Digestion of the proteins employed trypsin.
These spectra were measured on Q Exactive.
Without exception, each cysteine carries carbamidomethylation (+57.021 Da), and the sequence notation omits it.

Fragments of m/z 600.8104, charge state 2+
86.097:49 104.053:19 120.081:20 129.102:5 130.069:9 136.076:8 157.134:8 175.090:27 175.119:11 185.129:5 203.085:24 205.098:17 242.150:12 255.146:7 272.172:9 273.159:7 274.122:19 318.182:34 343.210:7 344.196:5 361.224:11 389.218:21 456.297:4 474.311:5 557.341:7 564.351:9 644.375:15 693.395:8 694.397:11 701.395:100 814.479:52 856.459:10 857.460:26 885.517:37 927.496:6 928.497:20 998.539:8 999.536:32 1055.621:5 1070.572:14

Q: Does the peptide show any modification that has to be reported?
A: No, none.

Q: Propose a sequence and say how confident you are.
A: MAAAYELLYR - 0.99

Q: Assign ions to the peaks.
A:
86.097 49 imm L/I
104.053 19 imm M
120.081 20 unknown
129.102 5 unknown
130.069 9 unknown
136.076 8 imm Y
157.134 8 unknown
175.090 27 a2
175.119 11 y1
185.129 5 unknown
203.085 24 b2
205.098 17 unknown
242.150 12 unknown
255.146 7 unknown
272.172 9 unknown
273.159 7 unknown
274.122 19 b3
318.182 34 unknown
343.210 7 unknown
344.196 5 unknown
361.224 11 unknown
389.218 21 unknown
456.297 4 unknown
474.311 5 unknown
557.341 7 unknown
564.351 9 y4
644.375 15 unknown
693.395 8 y5
694.397 11 unknown
701.395 100 unknown
814.479 52 unknown
856.459 10 y6
857.460 26 unknown
885.517 37 unknown
927.496 6 y7
928.497 20 unknown
998.539 8 y8
999.536 32 unknown
1055.621 5 unknown
1070.572 14 unknown

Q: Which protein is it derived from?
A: Esterase (WJ33_27390, A0A118HSH9, Burkholderia ubonensis), residues 43 to 52 (shared; other genes: 12).

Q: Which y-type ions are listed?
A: y1, y4, y5, y6, y7 and y8.